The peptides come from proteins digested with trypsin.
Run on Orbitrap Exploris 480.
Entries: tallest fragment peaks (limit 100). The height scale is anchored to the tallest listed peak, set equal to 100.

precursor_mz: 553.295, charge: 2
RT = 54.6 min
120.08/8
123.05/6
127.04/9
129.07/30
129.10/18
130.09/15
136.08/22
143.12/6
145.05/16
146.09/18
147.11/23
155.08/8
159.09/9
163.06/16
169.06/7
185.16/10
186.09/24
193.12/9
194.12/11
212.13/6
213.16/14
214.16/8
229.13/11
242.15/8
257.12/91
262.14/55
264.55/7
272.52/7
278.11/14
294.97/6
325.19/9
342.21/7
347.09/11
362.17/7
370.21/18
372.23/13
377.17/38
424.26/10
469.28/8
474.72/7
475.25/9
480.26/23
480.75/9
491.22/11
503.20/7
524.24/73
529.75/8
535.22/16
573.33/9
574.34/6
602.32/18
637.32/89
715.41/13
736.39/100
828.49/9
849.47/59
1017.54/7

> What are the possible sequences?
- AGQLVIFDDK: 99%

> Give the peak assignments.
147.11: y1 +K, 262.14: y2 +D, 377.17: y3 +D, 524.24: y4 +F, 637.32: y5 +I, 736.39: y6 +V, 849.47: y7 +L, 129.07: b2 +AG, 257.12: b3 +Q, 370.21: b4 +L, 469.28: b5 +V, 129.10: y1-H2O, 130.09: y1-NH3, 480.26: y8-H2O 2+, 480.75: y8-NH3 2+, 229.13: a3, 185.16: internal-LV-CO, 186.09: internal-GQ, 213.16: internal-LV, 214.16: internal-QL-CO, 242.15: internal-QL, 475.25: internal-VIFD, 120.08: Imm-F

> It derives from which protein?
Alpha-mannosidase (AO090005001458, Q2UPY6, Aspergillus oryzae), residues 761 to 770.